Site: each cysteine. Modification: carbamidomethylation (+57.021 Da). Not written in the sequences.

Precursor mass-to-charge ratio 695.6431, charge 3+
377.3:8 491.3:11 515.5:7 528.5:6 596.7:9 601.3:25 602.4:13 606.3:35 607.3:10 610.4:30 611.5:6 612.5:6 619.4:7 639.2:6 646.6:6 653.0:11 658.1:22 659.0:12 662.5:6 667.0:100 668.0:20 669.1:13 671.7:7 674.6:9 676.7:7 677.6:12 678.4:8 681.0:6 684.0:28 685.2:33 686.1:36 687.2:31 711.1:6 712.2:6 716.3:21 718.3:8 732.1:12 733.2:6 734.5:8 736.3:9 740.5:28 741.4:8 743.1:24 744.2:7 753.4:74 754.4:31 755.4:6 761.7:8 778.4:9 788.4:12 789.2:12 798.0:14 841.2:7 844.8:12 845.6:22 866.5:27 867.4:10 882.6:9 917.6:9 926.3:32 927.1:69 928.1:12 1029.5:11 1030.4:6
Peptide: SKDQAADPNEYLFDNSDR (prob. 99%)
Modified residues: none
Chemical formula: C87H129N25O35
Intensity explained: 49%
Bonds covered: 8 of 17
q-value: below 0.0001
Measured neutral mass: 2083.907 Da
Fragment annotation:
667.0: b12^2+
753.4: y6
606.3: y5
685.2: y11^2+
754.4: y6 isotope
610.4: b11^2+
740.5: b13^2+
866.5: y7
601.3: b6
743.1: y12^2+
716.3: b7
798.0: b14^2+
602.4: b6 isotope
1029.5: y8
491.3: y4
867.4: y7 isotope
607.3: y5 isotope
736.3: y6-NH3
778.4: y13^2+
515.5: y8^2+
1030.4: y8 isotope

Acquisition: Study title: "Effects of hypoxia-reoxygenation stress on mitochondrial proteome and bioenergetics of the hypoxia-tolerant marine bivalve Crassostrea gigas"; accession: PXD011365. Taxon: Magallana gigas. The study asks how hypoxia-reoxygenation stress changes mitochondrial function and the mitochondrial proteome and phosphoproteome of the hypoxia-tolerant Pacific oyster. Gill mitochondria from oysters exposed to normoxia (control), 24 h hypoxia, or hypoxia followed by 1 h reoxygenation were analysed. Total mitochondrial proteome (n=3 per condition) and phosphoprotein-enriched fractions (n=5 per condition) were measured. Sample details: material: gill mitochondria; extract: phosphoprotein-enriched mitochondrial proteins. The protein sample was treated with trypsin for digestion. Fragment m/z values are accurate only to about 0.5.